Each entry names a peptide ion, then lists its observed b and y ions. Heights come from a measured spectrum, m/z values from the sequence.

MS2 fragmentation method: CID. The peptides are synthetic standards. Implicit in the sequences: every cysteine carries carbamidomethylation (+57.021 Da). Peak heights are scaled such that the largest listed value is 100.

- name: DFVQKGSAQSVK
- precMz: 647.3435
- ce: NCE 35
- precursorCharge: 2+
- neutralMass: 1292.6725
[246.181, 3%] [y(2)] [263.103, 29%] [b(2)] [333.213, 8%] [y(3)] [362.171, 17%] [b(3)]
[402.732, 5%] [y(8)++] [461.272, 3%] [y(4)] [466.762, 5%] [y(9)++] [490.230, 4%] [b(4)]
[516.296, 34%] [y(10)++] [524.757, 2%] [b(10)++] [532.309, 6%] [y(5)] [574.291, 1%] [b(11)++]
[589.830, 51%] [y(11)++] [618.325, 3%] [b(5)] [619.341, 12%] [y(6)] [675.346, 4%] [b(6)]
[676.362, 100%] [y(7)] [762.378, 3%] [b(7)] [804.457, 66%] [y(8)] [833.415, 3%] [b(8)]
[932.516, 26%] [y(9)] [961.474, 5%] [b(9)] [1031.584, 9%] [y(10)] [1048.506, 4%] [b(10)]
[1147.574, 9%] [b(11)]

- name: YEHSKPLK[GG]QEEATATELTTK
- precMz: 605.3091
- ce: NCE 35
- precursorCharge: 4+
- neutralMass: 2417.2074
[231.650, 2%] [y(4)++] [248.160, 5%] [y(2)] [293.113, 5%] [b(2)] [346.695, 13%] [y(6)++]
[349.208, 13%] [y(3)] [366.529, 2%] [b(8)+++] [371.680, 7%] [b(6)++] [382.213, 11%] [y(7)++]
[409.216, 2%] [b(9)+++] [428.222, 2%] [b(7)++] [430.172, 6%] [b(3)] [432.737, 14%] [y(8)++]
[452.230, 3%] [b(10)+++] [462.292, 26%] [y(4)] [468.256, 5%] [y(9)++] [495.244, 21%] [b(11)+++]
[517.204, 5%] [b(4)] [518.923, 59%] [b(12)+++] [532.777, 3%] [y(10)++] [549.291, 6%] [b(8)++]
[552.606, 100%] [b(13)+++] [559.628, 5%] [y(14)+++] [576.285, 88%] [b(14)+++] [591.335, 33%] [y(5)]
[591.979, 58%] [y(15)+++] [609.967, 2%] [b(15)+++] [613.320, 3%] [b(9)++] [634.677, 1%] [y(16)+++]
[645.299, 2%] [b(5)] [652.981, 19%] [b(16)+++] [661.328, 4%] [y(12)++] [663.688, 1%] [y(17)+++]
[677.841, 10%] [b(10)++] [690.676, 20%] [b(17)+++] [692.383, 88%] [y(6)] [709.374, 9%] [y(18)+++]
[724.359, 20%] [b(18)+++] [742.352, 18%] [b(6)] [752.389, 12%] [y(19)+++] [758.041, 6%] [b(19)+++]
[763.420, 31%] [y(7)] [777.881, 50%] [b(12)++] [782.397, 2%] [y(13)++] [828.405, 43%] [b(13)++]
[838.939, 2%] [y(14)++] [855.436, 7%] [b(7)] [863.923, 14%] [b(14)++] [864.467, 20%] [y(8)]
[914.447, 2%] [b(15)++] [935.504, 3%] [y(9)] [978.969, 8%] [b(16)++] [1035.510, 1%] [b(17)++]

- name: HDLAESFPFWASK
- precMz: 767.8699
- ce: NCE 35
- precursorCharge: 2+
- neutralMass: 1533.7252
[234.145, 5%] [y(2)] [253.093, 34%] [b(2)] [305.182, 11%] [y(3)] [366.177, 17%] [b(3)]
[437.214, 25%] [b(4)] [449.209, 2%] [b(8)++] [491.261, 12%] [y(4)] [566.257, 41%] [b(5)]
[615.783, 5%] [b(10)++] [638.330, 5%] [y(5)] [641.827, 1%] [y(11)++] [651.301, 5%] [b(11)++]
[653.289, 20%] [b(6)] [694.817, 4%] [b(12)++] [699.340, 3%] [y(12)++] [735.382, 83%] [y(6)]
[800.357, 35%] [b(7)] [882.451, 35%] [y(7)] [897.410, 2%] [b(8)] [969.483, 71%] [y(8)]
[1044.479, 24%] [b(9)] [1098.526, 56%] [y(9)] [1169.563, 87%] [y(10)] [1230.558, 22%] [b(10)]
[1282.647, 100%] [y(11)] [1301.595, 24%] [b(11)] [1388.627, 8%] [b(12)] [1397.674, 36%] [y(12)]

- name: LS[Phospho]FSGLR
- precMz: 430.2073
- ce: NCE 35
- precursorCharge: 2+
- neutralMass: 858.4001
[175.119, 15%] [y(1)] [216.632, 4%] [y(4)++] [281.090, 53%] [b(2)] [288.203, 4%] [y(2)]
[290.166, 11%] [y(5)++] [345.224, 27%] [y(3)] [373.665, 16%] [y(6)++] [515.190, 3%] [b(4)]
[579.325, 100%] [y(5)] [746.323, 21%] [y(6)]

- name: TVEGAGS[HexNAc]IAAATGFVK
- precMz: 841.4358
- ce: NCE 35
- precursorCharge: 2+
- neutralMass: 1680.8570
[246.181, 2%] [y(2)] [330.166, 5%] [b(3)] [387.187, 2%] [b(4)] [393.250, 15%] [y(3)]
[450.271, 34%] [y(4)] [458.225, 11%] [b(5)] [515.246, 5%] [b(6)] [551.319, 34%] [y(5)]
[584.316, 5%] [y(10)++] [622.356, 49%] [y(6)] [693.393, 57%] [y(7)] [741.378, 24%] [y(14)++]
[764.430, 100%] [y(8)] [877.514, 26%] [y(9)] [918.441, 2%] [b(8)] [989.479, 2%] [b(9)]
[1131.553, 1%] [b(11)] [1167.626, 4%] [y(10)] [1224.647, 10%] [y(11)] [1352.706, 5%] [y(13)]

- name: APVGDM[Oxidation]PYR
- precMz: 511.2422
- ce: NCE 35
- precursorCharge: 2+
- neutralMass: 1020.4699
[169.097, 9%] [b(2)] [175.119, 2%] [y(1)] [268.166, 9%] [b(3)] [325.187, 3%] [b(4)]
[427.197, 27%] [y(7)++] [435.235, 15%] [y(3)] [440.214, 14%] [b(5)] [475.724, 100%] [y(8)++]
[582.270, 18%] [y(4)] [587.249, 6%] [b(6)] [697.297, 9%] [y(5)] [754.319, 67%] [y(6)]
[847.365, 4%] [b(8)] [853.387, 37%] [y(7)] [950.440, 1%] [y(8)]

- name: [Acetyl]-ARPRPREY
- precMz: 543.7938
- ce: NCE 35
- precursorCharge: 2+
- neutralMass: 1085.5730
[270.156, 6%] [b(2)] [388.736, 100%] [b(6)++] [453.257, 21%] [b(7)++] [523.310, 52%] [b(4)]
[564.278, 4%] [y(4)] [817.432, 6%] [y(6)]

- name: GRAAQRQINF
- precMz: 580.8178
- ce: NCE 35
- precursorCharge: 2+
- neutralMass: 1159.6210
[214.130, 14%] [b(2)] [280.129, 21%] [y(2)] [285.167, 7%] [b(3)] [320.686, 29%] [b(6)++]
[339.190, 14%] [y(5)++] [356.204, 21%] [b(4)] [384.715, 50%] [b(7)++] [441.257, 57%] [b(8)++]
[484.263, 86%] [b(5)] [552.307, 14%] [y(9)++] [640.364, 36%] [b(6)] [677.373, 21%] [y(5)]
[805.432, 21%] [y(6)] [876.469, 36%] [y(7)] [947.506, 100%] [y(8)]

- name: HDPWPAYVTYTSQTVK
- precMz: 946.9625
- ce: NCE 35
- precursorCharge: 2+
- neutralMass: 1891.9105
[536.225, 15%] [b(4)] [562.320, 2%] [y(5)] [615.783, 5%] [b(10)++] [633.278, 2%] [b(5)]
[663.367, 5%] [y(6)] [666.306, 2%] [b(11)++] [679.354, 10%] [y(12)++] [704.315, 5%] [b(6)]
[772.393, 12%] [y(13)++] [820.920, 22%] [y(14)++] [824.376, 5%] [b(14)++] [826.430, 5%] [y(7)]
[867.378, 12%] [b(7)] [873.910, 5%] [b(15)++] [878.433, 10%] [y(15)++] [927.478, 17%] [y(8)]
[966.447, 5%] [b(8)] [1026.547, 15%] [y(9)] [1067.495, 5%] [b(9)] [1189.610, 10%] [y(10)]
[1230.558, 5%] [b(10)] [1260.647, 7%] [y(11)] [1357.700, 88%] [y(12)] [1543.779, 7%] [y(13)]
[1640.832, 100%] [y(14)] [1746.812, 2%] [b(15)] [1755.859, 2%] [y(15)]

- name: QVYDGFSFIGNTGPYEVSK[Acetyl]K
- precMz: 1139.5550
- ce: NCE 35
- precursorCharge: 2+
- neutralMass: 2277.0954
[391.198, 1%] [b(3)] [404.250, 11%] [y(3)] [503.319, 8%] [y(4)] [506.225, 2%] [b(4)]
[632.361, 6%] [y(5)] [667.851, 1%] [y(12)++] [710.314, 4%] [b(6)] [784.901, 1%] [y(14)++]
[795.425, 1%] [y(6)] [797.346, 3%] [b(7)] [886.946, 2%] [y(16)++] [892.477, 17%] [y(7)]
[944.415, 9%] [b(8)] [949.499, 38%] [y(8)] [1025.991, 17%] [y(18)++] [1050.547, 20%] [y(9)]
[1057.499, 17%] [b(9)] [1066.502, 2%] [b(19)++] [1075.526, 4%] [y(19)++] [1114.520, 5%] [b(10)]
[1164.589, 14%] [y(10)] [1221.611, 100%] [y(11)] [1228.563, 3%] [b(11)] [1329.611, 5%] [b(12)]
[1334.695, 31%] [y(12)] [1386.632, 2%] [b(13)] [1481.763, 15%] [y(13)] [1483.685, 2%] [b(14)]
[1568.796, 22%] [y(14)] [1646.749, 1%] [b(15)] [1715.864, 2%] [y(15)] [1772.885, 10%] [y(16)]
[1775.791, 2%] [b(16)] [1874.859, 5%] [b(17)] [1887.912, 3%] [y(17)] [1961.892, 1%] [b(18)]